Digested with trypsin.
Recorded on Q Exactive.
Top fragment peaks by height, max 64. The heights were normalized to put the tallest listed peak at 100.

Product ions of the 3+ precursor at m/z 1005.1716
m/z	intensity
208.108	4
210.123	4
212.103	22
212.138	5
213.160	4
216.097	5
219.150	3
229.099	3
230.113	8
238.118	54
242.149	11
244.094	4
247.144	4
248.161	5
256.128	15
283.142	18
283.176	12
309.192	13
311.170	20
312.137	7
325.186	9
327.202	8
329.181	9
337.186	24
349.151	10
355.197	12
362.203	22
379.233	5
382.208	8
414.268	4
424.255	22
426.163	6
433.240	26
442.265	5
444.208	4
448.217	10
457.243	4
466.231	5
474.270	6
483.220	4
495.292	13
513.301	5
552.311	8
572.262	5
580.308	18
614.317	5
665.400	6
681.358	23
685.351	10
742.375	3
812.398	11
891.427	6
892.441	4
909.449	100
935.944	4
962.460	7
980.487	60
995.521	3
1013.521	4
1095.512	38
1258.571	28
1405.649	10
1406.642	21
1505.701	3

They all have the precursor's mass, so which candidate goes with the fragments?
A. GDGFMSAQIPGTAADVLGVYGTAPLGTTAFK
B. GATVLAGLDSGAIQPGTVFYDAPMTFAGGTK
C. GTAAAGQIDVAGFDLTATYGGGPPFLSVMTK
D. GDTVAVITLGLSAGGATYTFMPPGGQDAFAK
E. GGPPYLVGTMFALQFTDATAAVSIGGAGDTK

B, which is GATVLAGLDSGAIQPGTVFYDAPMTFAGGTK. The matched b and y ions number 0 for A, 16 for B, 2 for C, 1 for D and 2 for E.

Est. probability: 99%
Assignments:
248.161 → y2 +TK
362.203 → y4 +GG
433.240 → y5 +A
580.308 → y6 +F
681.358 → y7 +T
812.398 → y8 +M
909.449 → y9 +P
980.487 → y10 +A
1095.512 → y11 +D
1258.571 → y12 +Y
1405.649 → y13 +F
230.113 → b3 +GAT
329.181 → b4 +V
442.265 → b5 +L
513.301 → b6 +A
1013.521 → b12
935.944 → y18-NH3^2+
212.103 → b3-H2O
311.170 → b4-H2O
424.255 → b5-H2O
495.292 → b6-H2O
552.311 → b7-H2O
665.400 → b8-H2O
995.521 → b12-H2O
414.268 → a5
213.160 → internal VL
216.097 → internal SGA
219.150 → internal VF-CO
229.099 → internal PM
238.118 → internal PGT-H2O
242.149 → internal IQ
247.144 → internal VF
256.128 → internal PGT
355.197 → internal PGTV
426.163 → internal FYD